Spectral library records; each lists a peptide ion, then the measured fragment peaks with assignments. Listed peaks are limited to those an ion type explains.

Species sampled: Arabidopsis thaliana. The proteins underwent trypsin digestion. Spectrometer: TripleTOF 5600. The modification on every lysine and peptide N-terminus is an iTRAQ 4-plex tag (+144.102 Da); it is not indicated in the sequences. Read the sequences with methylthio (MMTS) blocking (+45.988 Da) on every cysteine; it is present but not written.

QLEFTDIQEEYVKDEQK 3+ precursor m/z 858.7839
273.169   61 b1
291.219   34 y1
386.254   54 b2
402.245   54 y2-NH3
419.274   53 y2
515.290   85 b3
530.313   54 y3-H2O
548.306   31 y3
663.352   100 y4
878.431   84 b6
935.532   47 y5
1197.687   58 y7
1583.821   32 y10
2302.211   83 y16
Chance of being right: 0.99

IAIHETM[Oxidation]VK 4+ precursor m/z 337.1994
230.192   11 a1
258.187   13 b1
291.211   100 y1
329.229   35 b2
390.277   21 y2
414.315   11 a3
442.307   36 b3
579.376   9 b4
809.451   28 b6
Chance of being right: 0.99